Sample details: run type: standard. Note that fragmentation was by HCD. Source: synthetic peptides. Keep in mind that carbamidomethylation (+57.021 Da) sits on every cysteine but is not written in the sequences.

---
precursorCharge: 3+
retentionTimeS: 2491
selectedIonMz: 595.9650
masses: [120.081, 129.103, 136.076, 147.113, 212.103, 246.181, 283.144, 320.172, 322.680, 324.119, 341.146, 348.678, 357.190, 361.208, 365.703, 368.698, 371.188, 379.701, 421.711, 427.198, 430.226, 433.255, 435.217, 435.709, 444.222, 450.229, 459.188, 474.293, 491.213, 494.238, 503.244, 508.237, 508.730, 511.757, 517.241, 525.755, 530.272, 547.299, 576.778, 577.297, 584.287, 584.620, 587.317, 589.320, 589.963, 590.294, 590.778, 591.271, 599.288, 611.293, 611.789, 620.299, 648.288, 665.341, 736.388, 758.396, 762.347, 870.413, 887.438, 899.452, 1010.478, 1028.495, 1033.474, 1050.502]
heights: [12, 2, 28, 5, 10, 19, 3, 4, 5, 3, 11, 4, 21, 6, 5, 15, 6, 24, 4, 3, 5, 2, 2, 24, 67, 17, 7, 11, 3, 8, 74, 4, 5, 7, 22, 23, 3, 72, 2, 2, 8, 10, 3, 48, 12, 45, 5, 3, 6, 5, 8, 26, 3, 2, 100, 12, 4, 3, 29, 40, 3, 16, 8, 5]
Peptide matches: {"YRLNPNEYFDLDVK": 0.99}
Mods: none
Formula: C82H120N20O25
Theoretical neutral mass: 1784.8733 Da
Bond coverage: 12 of 13
Observed mass: 1784.873 Da
Stretches of unproven order: Y1-R2
Identified fragments: immonium F (120.081), y1-H2O (129.103), immonium Y (136.076), y1 (147.113), int. NP (212.103), y2 (246.181), b2 (320.172), b5^2+ (322.680), int. PNE (341.146), y3 (361.208), y6^2+ (368.698), b6-NH3^2+ (371.188), b6^2+ (379.701), b3 (433.255), b7-H2O^2+ (435.217), b7-NH3^2+ (435.709), b7^2+ (444.222), y7^2+ (450.229), y4 (474.293), int. FDLD (491.213), b8-NH3^2+ (517.241), b8^2+ (525.755), b4-NH3 (530.272), b4 (547.299), y5 (589.320), precursor-H2O^3+ (589.963), precursor-NH3^3+ (590.294), b9-NH3^2+ (590.778), b9^2+ (599.288), y10-H2O^2+ (611.293), y10-NH3^2+ (611.789), y10^2+ (620.299), b10-NH3^2+ (648.288), y6 (736.388), b6 (758.396), b12-NH3^2+ (762.347), b7-NH3 (870.413), b7 (887.438), y7 (899.452), y8-H2O (1010.478), y8 (1028.495), b8-NH3 (1033.474), b8 (1050.502)